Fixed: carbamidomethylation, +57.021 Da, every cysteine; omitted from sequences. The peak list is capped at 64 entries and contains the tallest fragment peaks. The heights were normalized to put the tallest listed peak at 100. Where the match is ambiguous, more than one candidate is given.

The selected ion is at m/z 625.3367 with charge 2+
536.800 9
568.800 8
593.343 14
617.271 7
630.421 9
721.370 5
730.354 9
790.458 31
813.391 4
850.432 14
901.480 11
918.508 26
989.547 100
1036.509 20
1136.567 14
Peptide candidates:
1. IM(+15.99)AQCSAVLLK [high]
Mods: oxidation on M2
Formula: C53H96N14O16S2
Calculated monoisotopic mass: 1248.6570 Da
Precursor mass error: +1.5 ppm
Cleavages seen: 5 of 10
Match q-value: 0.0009
Fragment matches: 536.800 = y10-CH4SO²⁺ | 568.800 = y10²⁺ | 593.343 = prec-CH4SO²⁺ | 630.421 = y6 | 790.458 = y7 | 813.391 = b8-CH4SO | 901.480 = y8-NH3 | 918.508 = y8 | 989.547 = y9 | 1136.567 = y10

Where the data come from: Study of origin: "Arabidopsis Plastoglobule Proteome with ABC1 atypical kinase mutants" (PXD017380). The sample analysed here came from Arabidopsis thaliana. The sample: strain: Col-0; time: 2.5 weeks growth; medium: soil, 16 hour photoperiod. The protease used was trypsin. Mass spectrometer: Q Exactive.